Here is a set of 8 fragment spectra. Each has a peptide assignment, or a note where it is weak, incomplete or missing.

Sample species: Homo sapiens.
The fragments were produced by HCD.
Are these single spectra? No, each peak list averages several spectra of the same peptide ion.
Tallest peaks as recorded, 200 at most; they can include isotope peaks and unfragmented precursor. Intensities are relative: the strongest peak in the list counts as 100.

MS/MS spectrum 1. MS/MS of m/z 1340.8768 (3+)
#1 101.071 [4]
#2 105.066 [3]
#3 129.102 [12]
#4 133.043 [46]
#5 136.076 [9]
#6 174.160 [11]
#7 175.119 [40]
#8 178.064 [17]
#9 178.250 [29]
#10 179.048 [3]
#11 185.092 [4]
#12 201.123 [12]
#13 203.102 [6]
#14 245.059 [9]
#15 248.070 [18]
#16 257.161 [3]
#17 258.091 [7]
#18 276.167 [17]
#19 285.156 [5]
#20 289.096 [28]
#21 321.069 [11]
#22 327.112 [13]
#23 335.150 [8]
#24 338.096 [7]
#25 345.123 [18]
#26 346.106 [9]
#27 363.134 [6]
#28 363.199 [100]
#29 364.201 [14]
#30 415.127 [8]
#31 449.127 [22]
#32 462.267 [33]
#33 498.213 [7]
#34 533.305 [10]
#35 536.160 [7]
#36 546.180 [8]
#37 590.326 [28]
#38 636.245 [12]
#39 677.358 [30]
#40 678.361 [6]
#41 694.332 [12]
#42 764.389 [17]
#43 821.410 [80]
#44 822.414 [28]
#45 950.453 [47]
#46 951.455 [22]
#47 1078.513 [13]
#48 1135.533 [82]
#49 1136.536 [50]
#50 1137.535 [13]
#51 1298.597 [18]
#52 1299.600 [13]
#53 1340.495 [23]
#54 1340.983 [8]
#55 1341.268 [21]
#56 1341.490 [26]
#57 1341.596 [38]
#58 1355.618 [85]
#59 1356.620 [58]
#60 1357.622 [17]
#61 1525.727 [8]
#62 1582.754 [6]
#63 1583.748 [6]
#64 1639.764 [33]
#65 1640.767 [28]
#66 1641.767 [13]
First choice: ETSC[+57.0215]C[+57.0215]QPSC[+57.0215]YQTSSC[+57.0215]GTGC[+57.0215]GIGGGIGYGQEGSSGAVSTR (confidence 90%)
Elemental formula: C156H246N50O65S5
Ion assignments:
| m/z | ion |
|---|---|
| 101.071 | imm. Q |
| 133.043 | imm. C(cam) |
| 136.076 | imm. Y |
| 175.119 | y1+ |
| 185.092 | int PS |
| 203.102 | a2+ |
| 248.070 | int SC[+57.0215] |
| 276.167 | y2+ |
| 285.156 | int GIGG |
| 289.096 | int C[+57.0215]Q |
| 321.069 | int C[+57.0215]C[+57.0215] |
| 327.112 | int PSC[+57.0215]-H2O |
| 345.123 | int PSC[+57.0215] |
| 363.199 | y3+ |
| 364.201 | y3+ isotope |
| 449.127 | int C[+57.0215]C[+57.0215]Q |
| 462.267 | y4+ |
| 533.305 | y5+ |
| 536.160 | int SC[+57.0215]C[+57.0215]Q |
| 546.180 | int C[+57.0215]C[+57.0215]QP |
| 590.326 | y6+ |
| 636.245 | int PSC[+57.0215]YQ |
| 677.358 | y7+ |
| 678.361 | y7+ isotope |
| 764.389 | y8+ |
| 821.410 | y9+ |
| 822.414 | y9+ isotope |
| 950.453 | y10+ |
| 951.455 | y10+ isotope |
| 1078.513 | y11+ |
| 1135.533 | y12+ |
| 1136.536 | y12+ isotope |
| 1137.535 | y12+ 2nd isotope |
| 1298.597 | y13+ |
| 1299.600 | y13+ isotope |
| 1355.618 | y14+ |
| 1356.620 | y14+ isotope |
| 1357.622 | y14+ 2nd isotope |
| 1525.727 | y16+ |
| 1582.754 | y17+ |
| 1583.748 | y17+ isotope |
| 1639.764 | y18+ |
| 1640.767 | y18+ isotope |
| 1641.767 | y18+ 2nd isotope |

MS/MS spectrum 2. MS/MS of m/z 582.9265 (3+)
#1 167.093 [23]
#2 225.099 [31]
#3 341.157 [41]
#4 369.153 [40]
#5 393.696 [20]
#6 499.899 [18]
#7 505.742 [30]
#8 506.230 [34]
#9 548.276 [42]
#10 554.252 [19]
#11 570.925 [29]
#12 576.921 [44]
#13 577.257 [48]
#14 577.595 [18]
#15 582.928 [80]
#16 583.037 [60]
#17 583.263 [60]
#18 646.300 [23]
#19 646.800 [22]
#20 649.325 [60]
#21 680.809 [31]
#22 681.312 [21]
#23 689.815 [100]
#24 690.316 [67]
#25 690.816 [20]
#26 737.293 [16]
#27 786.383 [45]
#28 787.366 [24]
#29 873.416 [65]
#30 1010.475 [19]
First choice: SSGHSGSHHSHTTSQGR (confidence 90%)
Elemental formula: C67H103N29O27
Ion assignments:
| m/z | ion |
|---|---|
| 225.099 | int HS |
| 341.157 | a4+ |
| 369.153 | b4+ |
| 393.696 | y7++ |
| 505.742 | y9++ |
| 548.276 | y5+ |
| 576.921 | p-H2O+++ |
| 577.257 | p-H2O+++ isotope |
| 577.595 | p-H2O+++ 2nd isotope |
| 582.928 | p+++ |
| 583.263 | p+++ isotope |
| 646.300 | y12++ |
| 646.800 | y12++ isotope |
| 649.325 | y6+ |
| 680.809 | y13-H2O++ |
| 681.312 | y13-H2O++ isotope |
| 689.815 | y13++ |
| 690.316 | y13++ isotope |
| 690.816 | y13++ 2nd isotope |
| 737.293 | b8+ |
| 786.383 | y7+ |
| 873.416 | y8+ |
| 1010.475 | y9+ |

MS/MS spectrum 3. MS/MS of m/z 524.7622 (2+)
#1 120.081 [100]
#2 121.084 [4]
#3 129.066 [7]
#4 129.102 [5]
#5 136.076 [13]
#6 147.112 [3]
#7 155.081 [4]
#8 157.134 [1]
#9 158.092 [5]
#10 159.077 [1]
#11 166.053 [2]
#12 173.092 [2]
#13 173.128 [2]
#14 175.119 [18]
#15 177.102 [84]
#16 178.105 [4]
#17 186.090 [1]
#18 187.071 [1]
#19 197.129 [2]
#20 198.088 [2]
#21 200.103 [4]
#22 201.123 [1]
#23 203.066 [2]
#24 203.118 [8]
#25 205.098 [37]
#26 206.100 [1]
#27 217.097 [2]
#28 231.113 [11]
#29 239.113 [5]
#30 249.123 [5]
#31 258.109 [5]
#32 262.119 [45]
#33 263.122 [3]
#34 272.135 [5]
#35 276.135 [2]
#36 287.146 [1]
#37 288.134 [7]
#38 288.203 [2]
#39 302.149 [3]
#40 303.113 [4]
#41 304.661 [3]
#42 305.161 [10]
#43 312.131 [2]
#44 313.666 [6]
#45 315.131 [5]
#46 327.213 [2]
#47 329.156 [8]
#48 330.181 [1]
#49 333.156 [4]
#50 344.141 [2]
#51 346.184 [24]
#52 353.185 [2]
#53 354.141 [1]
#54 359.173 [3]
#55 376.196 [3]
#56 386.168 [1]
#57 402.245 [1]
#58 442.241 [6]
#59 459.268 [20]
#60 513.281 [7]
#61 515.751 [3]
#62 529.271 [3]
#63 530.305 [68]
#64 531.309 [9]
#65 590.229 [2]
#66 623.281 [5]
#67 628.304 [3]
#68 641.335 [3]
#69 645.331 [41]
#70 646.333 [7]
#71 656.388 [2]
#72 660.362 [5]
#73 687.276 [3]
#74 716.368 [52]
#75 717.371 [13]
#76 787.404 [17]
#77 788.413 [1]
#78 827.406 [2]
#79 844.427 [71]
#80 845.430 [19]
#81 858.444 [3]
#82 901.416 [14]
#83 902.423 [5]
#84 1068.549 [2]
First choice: GFGAADALGNR (confidence 99%)
Elemental formula: C44H69N15O15
Ion assignments:
| m/z | ion |
|---|---|
| 120.081 | imm. F |
| 121.084 | imm. F isotope |
| 129.066 | int GA |
| 158.092 | y1-NH3+ |
| 159.077 | int AD-CO |
| 175.119 | y1+ |
| 177.102 | a2+ |
| 178.105 | a2+ isotope |
| 187.071 | int AD |
| 200.103 | int GAA |
| 205.098 | b2+ |
| 206.100 | b2+ isotope |
| 258.109 | int AAD |
| 262.119 | b3+ |
| 263.122 | b3+ isotope |
| 272.135 | y2-NH3+ |
| 276.135 | int FGA |
| 305.161 | a4+ |
| 315.131 | int GAAD |
| 329.156 | y3-NH3+ |
| 333.156 | b4+ |
| 346.184 | y3+ |
| 442.241 | y4-NH3+ |
| 459.268 | y4+ |
| 513.281 | y5-NH3+ |
| 530.305 | y5+ |
| 531.309 | y5+ isotope |
| 628.304 | y6-NH3+ |
| 645.331 | y6+ |
| 646.333 | y6+ isotope |
| 716.368 | y7+ |
| 717.371 | y7+ isotope |
| 787.404 | y8+ |
| 788.413 | y8+ isotope |
| 827.406 | y9-NH3+ |
| 844.427 | y9+ |
| 845.430 | y9+ isotope |

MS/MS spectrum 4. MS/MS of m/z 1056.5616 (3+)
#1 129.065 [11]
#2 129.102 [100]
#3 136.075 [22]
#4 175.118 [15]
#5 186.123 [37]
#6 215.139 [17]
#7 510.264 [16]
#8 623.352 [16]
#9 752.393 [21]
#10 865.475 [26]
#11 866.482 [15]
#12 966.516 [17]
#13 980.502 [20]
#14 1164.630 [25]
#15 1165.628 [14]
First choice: MARQLREYQELMNVKLALDIEIATYR (confidence 90%)
Elemental formula: C139H231N39O41S2
Ion assignments:
| m/z | ion |
|---|---|
| 136.075 | imm. Y |
| 175.118 | y1+ |
| 510.264 | y4+ |
| 623.352 | y5+ |
| 752.393 | y6+ |
| 865.475 | y7+ |
| 866.482 | y7+ isotope |
| 980.502 | y8+ |
| 1164.630 | y10+ |
| 1165.628 | y10+ isotope |

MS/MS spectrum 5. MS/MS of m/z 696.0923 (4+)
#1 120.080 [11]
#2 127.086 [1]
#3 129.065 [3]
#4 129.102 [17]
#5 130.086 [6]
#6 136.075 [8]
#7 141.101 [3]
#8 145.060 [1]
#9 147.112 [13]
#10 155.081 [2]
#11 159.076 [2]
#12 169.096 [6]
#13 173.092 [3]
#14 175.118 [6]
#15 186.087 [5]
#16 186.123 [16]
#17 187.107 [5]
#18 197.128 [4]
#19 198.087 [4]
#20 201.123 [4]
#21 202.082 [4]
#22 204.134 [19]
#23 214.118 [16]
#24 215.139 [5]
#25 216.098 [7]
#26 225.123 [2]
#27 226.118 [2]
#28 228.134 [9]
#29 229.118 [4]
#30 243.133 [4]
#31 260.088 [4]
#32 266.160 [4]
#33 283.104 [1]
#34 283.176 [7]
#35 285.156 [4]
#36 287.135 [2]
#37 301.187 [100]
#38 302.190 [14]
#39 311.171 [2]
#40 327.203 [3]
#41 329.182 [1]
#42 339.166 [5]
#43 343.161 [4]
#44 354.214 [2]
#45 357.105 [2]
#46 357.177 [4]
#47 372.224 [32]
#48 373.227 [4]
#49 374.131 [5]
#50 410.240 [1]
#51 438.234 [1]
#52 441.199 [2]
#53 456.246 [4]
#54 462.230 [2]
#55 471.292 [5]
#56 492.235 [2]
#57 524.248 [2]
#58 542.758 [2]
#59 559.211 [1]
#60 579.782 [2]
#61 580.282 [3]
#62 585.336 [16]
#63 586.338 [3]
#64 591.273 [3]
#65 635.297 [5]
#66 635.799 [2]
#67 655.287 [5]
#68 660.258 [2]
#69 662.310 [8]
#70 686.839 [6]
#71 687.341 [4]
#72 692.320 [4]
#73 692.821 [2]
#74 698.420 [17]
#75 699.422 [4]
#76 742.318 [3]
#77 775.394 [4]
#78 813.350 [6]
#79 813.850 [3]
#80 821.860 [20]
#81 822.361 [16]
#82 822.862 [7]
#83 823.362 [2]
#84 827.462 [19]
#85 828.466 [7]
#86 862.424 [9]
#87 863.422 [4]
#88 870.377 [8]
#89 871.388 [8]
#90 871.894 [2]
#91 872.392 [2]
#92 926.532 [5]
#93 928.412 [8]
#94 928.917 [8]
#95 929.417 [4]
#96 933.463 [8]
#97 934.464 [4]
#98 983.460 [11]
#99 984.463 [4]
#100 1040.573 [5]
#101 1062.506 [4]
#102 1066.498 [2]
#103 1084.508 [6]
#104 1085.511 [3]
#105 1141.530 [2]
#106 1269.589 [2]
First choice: HKEEMSQLTGQNSGDVNVEINVAPGK (confidence 99%)
Elemental formula: C115H189N35O43S
Ion assignments:
| m/z | ion |
|---|---|
| 127.086 | int PG-CO |
| 129.102 | y1-H2O+ |
| 130.086 | y1-NH3+ |
| 141.101 | int AP-CO |
| 145.060 | int SG |
| 147.112 | y1+ |
| 155.081 | int PG |
| 159.076 | int TG |
| 169.096 | int AP |
| 186.087 | int GQ |
| 186.123 | y2-H2O+ |
| 187.107 | y2-NH3+ |
| 197.128 | int LT-H2O |
| 198.087 | int SQ-H2O |
| 201.123 | int VE-CO |
| 202.082 | int NS |
| 204.134 | y2+ |
| 214.118 | int VN |
| 215.139 | int LT |
| 216.098 | int SQ |
| 225.123 | int EI-H2O |
| 226.118 | int APG |
| 228.134 | int IN |
| 229.118 | int VE |
| 243.133 | int EI |
| 260.088 | int SGD |
| 266.160 | b2+ |
| 283.176 | y3-H2O+ |
| 285.156 | int NVA |
| 287.135 | int TGQ |
| 301.187 | y3+ |
| 302.190 | y3+ isotope |
| 311.171 | int SQL-H2O |
| 327.203 | int INV |
| 329.182 | int SQL |
| 339.166 | int EIN-H2O |
| 343.161 | int NVE |
| 354.214 | y4-H2O+ |
| 357.177 | int EIN |
| 372.224 | y4+ |
| 373.227 | y4+ isotope |
| 374.131 | int NSGD |
| 456.246 | int NVEI |
| 471.292 | y5+ |
| 492.235 | b8++ |
| 524.248 | b4+ |
| 542.758 | b9++ |
| 585.336 | y6+ |
| 586.338 | y6+ isotope |
| 635.297 | b11++ |
| 635.799 | b11++ isotope |
| 655.287 | b5+ |
| 692.320 | b12++ |
| 692.821 | b12++ isotope |
| 698.420 | y7+ |
| 699.422 | y7+ isotope |
| 742.318 | b6+ |
| 813.350 | b15-NH3++ |
| 813.850 | b15-NH3++ isotope |
| 821.860 | b15++ |
| 822.361 | b15++ isotope |
| 822.862 | b15++ 2nd isotope |
| 823.362 | b15++ 3rd isotope |
| 827.462 | y8+ |
| 828.466 | y8+ isotope |
| 870.377 | b7+ |
| 871.388 | b7+ isotope |
| 872.392 | b7+ 2nd isotope |
| 926.532 | y9+ |
| 928.412 | b17++ |
| 928.917 | b17++ isotope |
| 929.417 | b17++ 2nd isotope |
| 983.460 | b8+ |
| 984.463 | b8+ isotope |
| 1040.573 | y10+ |
| 1066.498 | b9-H2O+ |
| 1084.508 | b9+ |
| 1085.511 | b9+ isotope |
| 1141.530 | b10+ |
| 1269.589 | b11+ |

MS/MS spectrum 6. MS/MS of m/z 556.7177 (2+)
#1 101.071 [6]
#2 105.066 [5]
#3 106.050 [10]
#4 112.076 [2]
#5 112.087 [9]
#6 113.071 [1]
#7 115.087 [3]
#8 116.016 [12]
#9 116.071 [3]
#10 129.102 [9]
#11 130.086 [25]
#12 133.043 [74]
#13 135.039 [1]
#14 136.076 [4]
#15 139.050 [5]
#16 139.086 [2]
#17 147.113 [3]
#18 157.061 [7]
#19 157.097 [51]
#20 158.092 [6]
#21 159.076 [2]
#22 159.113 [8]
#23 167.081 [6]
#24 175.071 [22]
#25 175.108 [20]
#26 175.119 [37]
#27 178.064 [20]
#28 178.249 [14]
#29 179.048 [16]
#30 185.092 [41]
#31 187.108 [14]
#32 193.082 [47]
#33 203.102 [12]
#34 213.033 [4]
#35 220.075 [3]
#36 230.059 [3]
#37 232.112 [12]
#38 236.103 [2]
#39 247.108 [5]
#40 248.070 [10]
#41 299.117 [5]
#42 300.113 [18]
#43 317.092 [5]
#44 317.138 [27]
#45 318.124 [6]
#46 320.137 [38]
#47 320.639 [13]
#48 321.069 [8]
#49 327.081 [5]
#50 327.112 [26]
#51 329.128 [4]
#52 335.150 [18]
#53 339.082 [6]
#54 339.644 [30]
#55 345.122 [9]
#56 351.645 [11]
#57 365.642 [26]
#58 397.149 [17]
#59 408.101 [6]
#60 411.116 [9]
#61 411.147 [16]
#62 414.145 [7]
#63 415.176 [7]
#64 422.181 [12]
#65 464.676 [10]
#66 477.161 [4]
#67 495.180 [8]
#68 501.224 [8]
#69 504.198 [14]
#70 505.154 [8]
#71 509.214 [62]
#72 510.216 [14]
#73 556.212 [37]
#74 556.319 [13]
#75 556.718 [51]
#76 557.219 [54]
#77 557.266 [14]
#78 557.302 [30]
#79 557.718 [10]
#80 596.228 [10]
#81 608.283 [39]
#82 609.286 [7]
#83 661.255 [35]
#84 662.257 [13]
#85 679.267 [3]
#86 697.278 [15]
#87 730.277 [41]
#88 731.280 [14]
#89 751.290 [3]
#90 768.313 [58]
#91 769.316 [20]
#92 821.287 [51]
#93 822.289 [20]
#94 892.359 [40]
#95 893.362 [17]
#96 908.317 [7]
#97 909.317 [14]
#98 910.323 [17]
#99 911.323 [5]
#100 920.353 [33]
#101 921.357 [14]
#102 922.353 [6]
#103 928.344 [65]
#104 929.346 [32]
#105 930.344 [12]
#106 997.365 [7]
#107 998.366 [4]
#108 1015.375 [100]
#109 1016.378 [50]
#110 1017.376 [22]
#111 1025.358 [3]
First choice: PSC[+57.0215]C[+57.0215]VSSC[+57.0215]R (confidence 99%)
Elemental formula: C40H69N15O16S3
Ion assignments:
| m/z | ion |
|---|---|
| 112.087 | imm. R-NH3 |
| 133.043 | imm. C(cam) |
| 157.061 | int SS-H2O |
| 157.097 | a2+ |
| 158.092 | y1-NH3+ |
| 159.113 | int VS-CO |
| 167.081 | b2-H2O+ |
| 175.071 | int SS |
| 175.119 | y1+ |
| 185.092 | b2+ |
| 187.108 | int VS |
| 220.075 | int SC[+57.0215]-CO |
| 230.059 | int SC[+57.0215]-H2O |
| 248.070 | int SC[+57.0215] |
| 317.138 | y2-H2O+ |
| 318.124 | y2-NH3+ |
| 321.069 | int C[+57.0215]C[+57.0215] |
| 327.112 | b3-H2O+ |
| 335.150 | y2+ |
| 345.122 | b3+ |
| 408.101 | int SC[+57.0215]C[+57.0215] |
| 422.181 | y3+ |
| 464.676 | y7++ |
| 477.161 | a4+ |
| 505.154 | b4+ |
| 509.214 | y4+ |
| 510.216 | y4+ isotope |
| 556.718 | p++ |
| 557.219 | p++ isotope |
| 557.718 | p++ 2nd isotope |
| 608.283 | y5+ |
| 609.286 | y5+ isotope |
| 751.290 | y6-NH3+ |
| 768.313 | y6+ |
| 769.316 | y6+ isotope |
| 928.344 | y7+ |
| 929.346 | y7+ isotope |
| 930.344 | y7+ 2nd isotope |
| 997.365 | y8-H2O+ |
| 998.366 | y8-H2O+ isotope |
| 1015.375 | y8+ |
| 1016.378 | y8+ isotope |
| 1017.376 | y8+ 2nd isotope |

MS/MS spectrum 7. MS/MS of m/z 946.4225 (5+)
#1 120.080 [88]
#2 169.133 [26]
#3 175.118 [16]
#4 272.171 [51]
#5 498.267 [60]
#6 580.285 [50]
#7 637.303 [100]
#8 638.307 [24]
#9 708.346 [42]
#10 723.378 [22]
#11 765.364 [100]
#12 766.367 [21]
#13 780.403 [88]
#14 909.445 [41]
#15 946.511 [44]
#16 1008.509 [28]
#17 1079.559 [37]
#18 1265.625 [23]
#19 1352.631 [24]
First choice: PFLM[+15.9949]IC[+57.0215]C[+57.0215]DC[+57.0215]GGAPRSAAGFEPVPEC[+57.0215]SDGAIHSWAVEGPQPEPR (confidence 60%); alternatively something unlisted (confidence 40%)
Ion assignments:
| m/z | ion |
|---|---|
| 120.080 | imm. F |
| 175.118 | y1+ |
| 272.171 | y2+ |
| 498.267 | y4+ |
| 723.378 | y6+ |
| 780.403 | y7+ |
| 909.445 | y8+ |
| 1008.509 | y9+ |
| 1079.559 | y10+ |
| 1265.625 | y11+ |

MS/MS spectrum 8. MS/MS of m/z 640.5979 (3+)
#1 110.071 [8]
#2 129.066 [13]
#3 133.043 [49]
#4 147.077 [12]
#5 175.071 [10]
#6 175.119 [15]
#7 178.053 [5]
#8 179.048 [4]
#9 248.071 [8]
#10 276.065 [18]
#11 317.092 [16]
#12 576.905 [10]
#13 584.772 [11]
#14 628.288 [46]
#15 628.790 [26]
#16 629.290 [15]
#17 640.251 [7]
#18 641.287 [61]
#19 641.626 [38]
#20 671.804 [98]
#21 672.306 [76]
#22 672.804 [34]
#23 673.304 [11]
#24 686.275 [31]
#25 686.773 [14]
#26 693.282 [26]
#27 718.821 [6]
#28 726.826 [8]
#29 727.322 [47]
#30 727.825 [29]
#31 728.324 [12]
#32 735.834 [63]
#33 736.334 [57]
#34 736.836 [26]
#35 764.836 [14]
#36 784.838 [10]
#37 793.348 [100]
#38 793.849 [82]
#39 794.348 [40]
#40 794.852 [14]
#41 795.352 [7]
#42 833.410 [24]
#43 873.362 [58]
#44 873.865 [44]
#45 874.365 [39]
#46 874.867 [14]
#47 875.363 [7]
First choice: SSC[+57.0215]DQSSSC[+57.0215]APVYC[+57.0215]RR (confidence 90%)
Elemental formula: C73H118N26O29S3
Ion assignments:
| m/z | ion |
|---|---|
| 133.043 | imm. C(cam) |
| 147.077 | a2+ |
| 175.071 | b2+ |
| 175.119 | y1+ |
| 248.071 | int SC[+57.0215] |
| 276.065 | int C[+57.0215]D |
| 317.092 | b3-H2O+ |
| 584.772 | y9++ |
| 628.288 | y10++ |
| 628.790 | y10++ isotope |
| 629.290 | y10++ 2nd isotope |
| 671.804 | y11++ |
| 672.306 | y11++ isotope |
| 672.804 | y11++ 2nd isotope |
| 673.304 | y11++ 3rd isotope |
| 726.826 | y12-H2O++ |
| 727.322 | y12-NH3++ |
| 727.825 | y12-NH3++ isotope |
| 728.324 | y12-NH3++ 2nd isotope |
| 735.834 | y12++ |
| 736.334 | y12++ isotope |
| 736.836 | y12++ 2nd isotope |
| 784.838 | y13-NH3++ |
| 793.348 | y13++ |
| 793.849 | y13++ isotope |
| 794.348 | y13++ 2nd isotope |
| 794.852 | y13++ 3rd isotope |
| 833.410 | y6-NH3+ |